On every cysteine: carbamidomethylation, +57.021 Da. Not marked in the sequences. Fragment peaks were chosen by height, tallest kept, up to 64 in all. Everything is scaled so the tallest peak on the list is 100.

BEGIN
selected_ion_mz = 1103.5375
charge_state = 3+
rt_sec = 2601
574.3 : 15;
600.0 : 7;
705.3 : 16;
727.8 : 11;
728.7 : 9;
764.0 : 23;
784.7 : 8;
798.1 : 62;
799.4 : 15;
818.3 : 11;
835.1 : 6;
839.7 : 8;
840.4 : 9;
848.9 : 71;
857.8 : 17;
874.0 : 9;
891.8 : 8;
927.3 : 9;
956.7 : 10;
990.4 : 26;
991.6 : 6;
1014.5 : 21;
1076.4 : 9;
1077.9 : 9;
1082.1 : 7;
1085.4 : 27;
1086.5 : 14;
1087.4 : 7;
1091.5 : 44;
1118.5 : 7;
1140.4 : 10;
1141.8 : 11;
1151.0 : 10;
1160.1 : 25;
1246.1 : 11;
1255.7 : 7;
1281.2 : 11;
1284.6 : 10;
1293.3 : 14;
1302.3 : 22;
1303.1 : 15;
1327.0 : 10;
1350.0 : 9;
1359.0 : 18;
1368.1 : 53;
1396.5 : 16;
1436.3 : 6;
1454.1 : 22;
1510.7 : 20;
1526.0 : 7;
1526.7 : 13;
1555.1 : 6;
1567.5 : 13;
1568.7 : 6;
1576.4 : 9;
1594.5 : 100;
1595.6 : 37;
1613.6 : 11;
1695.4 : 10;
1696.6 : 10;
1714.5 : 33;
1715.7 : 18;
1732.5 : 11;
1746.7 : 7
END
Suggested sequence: AKPIM(ox)LEPIMSVEASTPTDYQGDIMGDLNR
Assignment confidence: very likely
PTMs: oxidation on M5
Mass error: +4.0 ppm
Protein's organism: Akkermansia muciniphila
Observed mass: 3307.591 Da
Residues whose order the peaks leave open: A1-K2, P3-E7, P8-M10, S11-E13, P17-T18, G22-D23, G26-D27
Explained peaks:
- y5, 574.3
- y6, 705.3
- b14++, 764.0
- y14++, 798.1
- b7, 799.4
- y7, 818.3
- y15++ or b16-H2O++, 848.9
- b16++, 857.8
- y16++, 891.8
- y17++, 927.3
- y9, 990.4
- b19++, 1014.5
- y20++, 1085.4
- y10, 1118.5
- b10, 1140.4
- b21++, 1160.1
- b23++, 1246.1
- y23++, 1255.7
- b25++, 1368.1
- y12, 1396.5
- b27++, 1454.1
- b28++, 1510.7
- b14, 1526.7
- y28++, 1555.1
- b29++, 1567.5
- y14, 1594.5
- y14 iso1, 1595.6
- b15, 1613.6
- b16, 1714.5
- b16 iso1, 1715.7

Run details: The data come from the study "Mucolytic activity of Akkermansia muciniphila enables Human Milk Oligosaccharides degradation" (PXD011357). This sample is of Akkermansia muciniphila ATCC BAA-835 origin. Sample conditions: strain: Muc T (ATCC BAA-835); material: cells; genotype: wild type; medium: basal medium with 0.5% purified mucin; time: 15 h. Cleavage enzyme: trypsin. Run on LTQ Orbitrap, fragmented with CID. Low-resolution MS/MS; allow 0.5 m/z on fragment masses.